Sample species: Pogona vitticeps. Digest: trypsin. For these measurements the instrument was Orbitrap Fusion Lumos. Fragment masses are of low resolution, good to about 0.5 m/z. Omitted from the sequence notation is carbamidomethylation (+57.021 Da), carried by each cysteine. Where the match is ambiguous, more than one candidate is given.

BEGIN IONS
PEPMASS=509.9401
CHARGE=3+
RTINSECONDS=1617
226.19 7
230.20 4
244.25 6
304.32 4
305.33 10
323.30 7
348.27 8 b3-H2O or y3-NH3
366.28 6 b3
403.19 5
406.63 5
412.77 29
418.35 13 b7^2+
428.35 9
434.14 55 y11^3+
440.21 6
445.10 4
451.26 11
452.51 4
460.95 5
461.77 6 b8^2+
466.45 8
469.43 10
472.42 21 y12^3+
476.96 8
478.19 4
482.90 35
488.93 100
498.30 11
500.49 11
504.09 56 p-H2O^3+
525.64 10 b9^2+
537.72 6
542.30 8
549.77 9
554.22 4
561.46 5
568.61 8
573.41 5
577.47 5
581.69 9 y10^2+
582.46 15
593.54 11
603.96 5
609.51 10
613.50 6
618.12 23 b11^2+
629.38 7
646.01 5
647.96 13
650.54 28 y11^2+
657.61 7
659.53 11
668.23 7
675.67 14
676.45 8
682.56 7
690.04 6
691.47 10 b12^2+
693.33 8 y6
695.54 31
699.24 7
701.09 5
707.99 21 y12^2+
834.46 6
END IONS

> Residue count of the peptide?
It contains 13 residues.

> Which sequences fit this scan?
LDHNRAKSQIAM(ox)K - confident, 99%

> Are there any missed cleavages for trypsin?
Yes, 2: after R5 and K7.

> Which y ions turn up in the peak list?
y6, y10, y11 and y12.

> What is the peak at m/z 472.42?
Peak m/z 472.42 -> y12^3+: the last 12 residues (DHNRAKSQIAMK), charge 3+.